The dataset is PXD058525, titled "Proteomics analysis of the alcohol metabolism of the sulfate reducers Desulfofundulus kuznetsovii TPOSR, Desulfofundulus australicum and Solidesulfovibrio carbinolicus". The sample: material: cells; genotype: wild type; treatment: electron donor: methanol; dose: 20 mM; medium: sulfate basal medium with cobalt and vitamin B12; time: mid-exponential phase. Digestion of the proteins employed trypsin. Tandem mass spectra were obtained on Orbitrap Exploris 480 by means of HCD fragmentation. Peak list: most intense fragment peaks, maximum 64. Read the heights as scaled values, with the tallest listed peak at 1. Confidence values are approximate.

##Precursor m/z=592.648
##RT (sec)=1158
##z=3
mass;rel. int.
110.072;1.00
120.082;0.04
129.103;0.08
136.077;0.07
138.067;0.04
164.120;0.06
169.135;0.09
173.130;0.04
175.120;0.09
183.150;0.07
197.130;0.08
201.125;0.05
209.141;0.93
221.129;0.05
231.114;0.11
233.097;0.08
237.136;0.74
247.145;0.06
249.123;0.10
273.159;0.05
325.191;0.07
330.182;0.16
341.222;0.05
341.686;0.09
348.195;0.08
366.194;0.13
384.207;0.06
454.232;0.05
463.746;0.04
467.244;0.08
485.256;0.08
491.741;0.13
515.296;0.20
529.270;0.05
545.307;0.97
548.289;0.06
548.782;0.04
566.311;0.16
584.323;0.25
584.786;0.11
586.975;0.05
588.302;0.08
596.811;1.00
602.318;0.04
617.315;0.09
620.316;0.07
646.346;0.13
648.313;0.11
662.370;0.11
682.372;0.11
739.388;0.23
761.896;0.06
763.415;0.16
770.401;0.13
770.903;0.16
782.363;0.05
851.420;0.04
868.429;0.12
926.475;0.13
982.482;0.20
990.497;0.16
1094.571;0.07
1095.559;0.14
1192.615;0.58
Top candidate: HVFTVPLNEGHPTTAR
Probability: 99%
Modifications: none | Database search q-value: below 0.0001 | Protein match: Class I SAM-dependent methyltransferase (C3Y92_01055, A0A4P6HJD0) | Protein positions: 168-183 | Measured neutral mass: 1774.922 Da | Order not fixed by the main ion series: H1-V2, P12-A15
Fragment assignments: y1 175.120, y5 545.307, y5^2+ 273.159, y6 682.372, y6^2+ 341.686, y7 739.388, y8 868.429, y9 982.482, y9^2+ 491.741, y10 1095.559, y10^2+ 548.289, y11 1192.615, y11^2+ 596.811, y12^2+ 646.346, y14^2+ 770.401, b2 237.136, b3 384.207, b4 485.256, b5 584.323, b10 1094.571, y3-17 330.182, y11-17^2+ 588.302, y14-17^2+ 761.896, b3-18 366.194, b4-18 467.244, b5-18 566.311, a2 209.141, p-17^3+ 586.975, VP-28 internal 169.135, TV-28 internal 173.130, VP internal 197.130, TV internal 201.125, FT-28 internal 221.129, FT-18 internal 231.114, VF internal 247.145, FT internal 249.123, PLN internal 325.191, VFT internal 348.195, PLNE internal 454.232, PLNEGH internal 648.313, Imm-H 110.072, Imm-F 120.082, y14^2+ isotope 770.903